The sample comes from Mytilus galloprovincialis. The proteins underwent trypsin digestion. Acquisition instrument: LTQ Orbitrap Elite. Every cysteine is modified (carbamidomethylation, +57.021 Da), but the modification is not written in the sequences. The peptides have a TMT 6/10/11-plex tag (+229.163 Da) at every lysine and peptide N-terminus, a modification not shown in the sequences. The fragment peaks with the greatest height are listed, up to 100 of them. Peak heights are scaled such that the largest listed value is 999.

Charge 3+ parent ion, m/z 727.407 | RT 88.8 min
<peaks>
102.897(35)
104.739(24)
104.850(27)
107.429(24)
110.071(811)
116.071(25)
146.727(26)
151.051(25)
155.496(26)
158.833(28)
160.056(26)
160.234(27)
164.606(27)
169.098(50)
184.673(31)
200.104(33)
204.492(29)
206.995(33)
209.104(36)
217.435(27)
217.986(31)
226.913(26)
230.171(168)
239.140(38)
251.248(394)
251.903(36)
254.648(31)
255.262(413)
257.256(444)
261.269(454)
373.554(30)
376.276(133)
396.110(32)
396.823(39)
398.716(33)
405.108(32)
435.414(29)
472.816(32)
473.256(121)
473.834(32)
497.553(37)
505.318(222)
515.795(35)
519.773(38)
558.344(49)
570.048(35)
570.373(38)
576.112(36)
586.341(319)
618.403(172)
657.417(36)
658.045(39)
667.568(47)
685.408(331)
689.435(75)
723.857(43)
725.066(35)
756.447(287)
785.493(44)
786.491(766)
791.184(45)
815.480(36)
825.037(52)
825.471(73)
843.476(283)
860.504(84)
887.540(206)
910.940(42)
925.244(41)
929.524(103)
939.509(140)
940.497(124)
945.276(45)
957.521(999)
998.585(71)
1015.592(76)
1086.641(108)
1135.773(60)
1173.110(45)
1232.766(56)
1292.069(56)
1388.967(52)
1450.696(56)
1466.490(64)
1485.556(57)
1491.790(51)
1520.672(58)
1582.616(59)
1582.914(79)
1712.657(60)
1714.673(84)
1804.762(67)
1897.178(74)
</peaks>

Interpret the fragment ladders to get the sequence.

The neutral mass calculated from the precursor m/z 727.407 and charge 3+ is 2179.199 Da.

y series, C-terminal end first, starting from the mass of water plus a proton (19.018):
y1 376.276: +357.258 = K(+229.16)
y2 505.318: +129.042 = E
y3 618.403: +113.085 = L/I
y4 689.435: +71.032 = A
y5 786.491: +97.056 = P
y6 887.540: +101.049 = T
y7 1015.592: +128.052 = Q
y8 1086.641: +71.049 = A
Spacing between the final y ion and MH+: 1093.57 = unidentified residues

b series, read from the N-terminus, starting from a proton (1.007):
b2 473.256: +472.249 = a gap, perhaps D + Q, or E + N, or G + W, after taking off the terminal +229.16
b3 586.341: +113.085 = L/I
b4 685.408: +99.067 = V
b5 756.447: +71.039 = A
b6 843.476: +87.029 = S
b7 957.521: +114.045 = N

The complement of y 1086.641 lies 137.05 from b 957.521: H

Combined: <472.249>LVASNHAQTPALEK. These steps give only the mass of each gap. L is written for L/I.

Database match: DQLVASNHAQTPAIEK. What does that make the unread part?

Gap 472.249 -> [TMT6plex]-DQ (472.248)
The whole peptide comes to 2179.200 Da, against 2179.199 measured.

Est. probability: 0.99
Fragment matches: 110.07 is immonium H, 169.10 is PA internal, 200.10 is AQ internal, 209.10 is HA internal, 230.17 is tag ion, 376.28 is y1, 473.26 is b2, 505.32 is y2, 558.34 is a3, 586.34 is b3, 618.40 is y3, 657.42 is a4, 685.41 is b4, 689.44 is y4, 756.45 is b5, 786.49 is y5, 815.48 is a6, 825.47 is b6-H2O, 843.48 is b6, 887.54 is y6, 929.52 is a7, 939.51 is b7-H2O, 940.50 is b7-NH3, 957.52 is b7, 1015.59 is y7, 1086.64 is y8